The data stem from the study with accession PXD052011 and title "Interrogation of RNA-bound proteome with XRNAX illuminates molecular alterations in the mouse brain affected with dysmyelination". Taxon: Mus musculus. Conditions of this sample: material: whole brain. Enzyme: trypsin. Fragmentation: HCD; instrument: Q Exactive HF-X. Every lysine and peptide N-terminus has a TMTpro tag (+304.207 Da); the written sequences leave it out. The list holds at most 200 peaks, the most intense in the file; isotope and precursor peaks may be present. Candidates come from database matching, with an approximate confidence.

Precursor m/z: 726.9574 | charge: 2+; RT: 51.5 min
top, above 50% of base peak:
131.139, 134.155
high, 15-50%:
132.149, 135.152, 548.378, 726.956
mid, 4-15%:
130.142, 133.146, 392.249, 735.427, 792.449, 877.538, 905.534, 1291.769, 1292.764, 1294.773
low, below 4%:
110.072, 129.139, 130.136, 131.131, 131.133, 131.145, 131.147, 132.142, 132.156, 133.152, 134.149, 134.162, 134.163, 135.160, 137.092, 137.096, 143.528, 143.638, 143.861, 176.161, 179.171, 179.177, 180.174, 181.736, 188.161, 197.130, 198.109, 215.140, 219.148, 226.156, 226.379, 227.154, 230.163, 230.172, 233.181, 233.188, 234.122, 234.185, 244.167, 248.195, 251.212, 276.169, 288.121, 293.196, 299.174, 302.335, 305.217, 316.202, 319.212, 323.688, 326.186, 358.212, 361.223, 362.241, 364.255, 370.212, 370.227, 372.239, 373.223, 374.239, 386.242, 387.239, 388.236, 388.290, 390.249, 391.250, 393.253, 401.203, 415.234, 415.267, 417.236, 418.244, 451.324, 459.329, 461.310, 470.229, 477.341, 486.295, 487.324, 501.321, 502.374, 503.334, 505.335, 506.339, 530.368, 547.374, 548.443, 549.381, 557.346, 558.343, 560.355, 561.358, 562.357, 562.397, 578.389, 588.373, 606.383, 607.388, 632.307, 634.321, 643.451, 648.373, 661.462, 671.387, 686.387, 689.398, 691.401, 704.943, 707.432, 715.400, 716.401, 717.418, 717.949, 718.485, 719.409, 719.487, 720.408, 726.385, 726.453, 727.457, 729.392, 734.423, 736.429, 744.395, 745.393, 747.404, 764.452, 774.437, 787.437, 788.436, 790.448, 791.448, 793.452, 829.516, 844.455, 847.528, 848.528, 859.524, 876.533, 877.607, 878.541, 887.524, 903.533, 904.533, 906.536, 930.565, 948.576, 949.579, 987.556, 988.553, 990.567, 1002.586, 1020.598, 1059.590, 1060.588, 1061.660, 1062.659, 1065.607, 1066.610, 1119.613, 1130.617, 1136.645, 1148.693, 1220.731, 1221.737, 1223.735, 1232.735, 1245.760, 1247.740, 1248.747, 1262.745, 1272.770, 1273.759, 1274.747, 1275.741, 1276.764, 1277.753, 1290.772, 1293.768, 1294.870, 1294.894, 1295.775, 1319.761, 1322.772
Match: SLTEGLPK [near certain, 99%]
Mods: only the fixed ones
Matched intensity: 84%
Bond coverage: 7 of 7
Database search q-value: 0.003
Source protein: Neurofilament heavy polypeptide (Nefh, P19246)
Location: 419-426
Protein's organism: Mus musculus
Order not fixed by the main ion series: none
Peak annotations: tag reporter = 129.139, tag reporter = 130.136, tag reporter = 130.142, tag reporter = 131.131, tag reporter = 131.133, tag reporter = 131.139, tag reporter = 131.145, tag reporter = 131.147, tag reporter = 132.142, tag reporter = 132.149, tag reporter = 133.146, tag reporter = 133.152, tag reporter = 134.149, tag reporter = 134.155, tag reporter = 135.152, tag reporter = 135.160, internal LT-H2O = 197.130, internal LT = 215.140, internal TEG = 288.121, cleaved tag = 305.217, a1 = 364.255, b1 = 392.249, b1 iso1 = 393.253, internal LTEG = 401.203, y5-H2O++ = 415.267, y1 = 451.324, a2 = 477.341, b2-H2O = 487.324, b2 = 505.335, b2 iso1 = 506.339, y2-H2O = 530.368, y2 = 548.378, y2 iso1 = 549.381, a3 = 578.389, b3-H2O = 588.373, b3 = 606.383, b3 iso1 = 607.388, y3-H2O = 643.451, y3 = 661.462, a4 = 707.432, b4-H2O = 717.418, p-H2O++ = 717.949, y4 = 718.485, y4 iso1 = 719.487, p++ = 726.956, p++ iso1 = 727.457, b4 = 735.427, b4 iso1 = 736.429, a5 = 764.452, b5-H2O = 774.437, b5 = 792.449, b5 iso1 = 793.452, y5-H2O = 829.516, y5 = 847.528, y5 iso1 = 848.528, a6 = 877.538, a6 iso1 = 878.541, b6-H2O = 887.524, b6 = 905.534, b6 iso1 = 906.536, y6-H2O = 930.565, y6 = 948.576, y6 iso1 = 949.579, b7 = 1002.586, y7 = 1061.660, y7 iso1 = 1062.659